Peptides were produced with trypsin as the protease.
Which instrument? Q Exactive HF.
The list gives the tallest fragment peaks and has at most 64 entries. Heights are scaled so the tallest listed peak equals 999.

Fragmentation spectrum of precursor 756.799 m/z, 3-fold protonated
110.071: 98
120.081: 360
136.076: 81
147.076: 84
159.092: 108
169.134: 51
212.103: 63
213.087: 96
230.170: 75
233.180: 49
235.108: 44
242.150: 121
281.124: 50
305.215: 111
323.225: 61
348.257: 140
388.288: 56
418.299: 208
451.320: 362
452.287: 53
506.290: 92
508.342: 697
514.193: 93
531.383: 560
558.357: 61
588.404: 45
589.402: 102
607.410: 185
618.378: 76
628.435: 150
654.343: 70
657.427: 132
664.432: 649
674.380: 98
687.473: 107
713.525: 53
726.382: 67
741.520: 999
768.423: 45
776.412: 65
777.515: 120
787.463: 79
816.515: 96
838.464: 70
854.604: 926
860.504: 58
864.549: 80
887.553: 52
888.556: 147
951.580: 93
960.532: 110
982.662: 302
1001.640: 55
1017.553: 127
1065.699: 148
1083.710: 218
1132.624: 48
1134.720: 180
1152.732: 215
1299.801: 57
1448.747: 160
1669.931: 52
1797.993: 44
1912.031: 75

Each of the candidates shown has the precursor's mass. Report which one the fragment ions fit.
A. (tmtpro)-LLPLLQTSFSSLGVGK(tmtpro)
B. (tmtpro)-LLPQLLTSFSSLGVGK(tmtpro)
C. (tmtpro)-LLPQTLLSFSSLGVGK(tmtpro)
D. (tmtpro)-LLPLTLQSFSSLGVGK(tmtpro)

The answer is A. Matched b and y ions per candidate: 14 for A, 12 for B, 11 for C and 12 for D.

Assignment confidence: 99%
Fragment assignments:
120.081	Imm-F
235.108	int SF
242.150	int LQ
305.215	tag ion
418.299	b1
451.320	y1
452.287	int PLLQ
508.342	y2
531.383	b2
589.402	y3-18
607.410	y3
628.435	b3
664.432	y4
713.525	a4
741.520	b4
777.515	y5
854.604	b5
860.504	y14-18^2
864.549	y6
951.580	y7
982.662	b6
1065.699	b7-18
1083.710	b7
1152.732	b8-18
1299.801	b9-18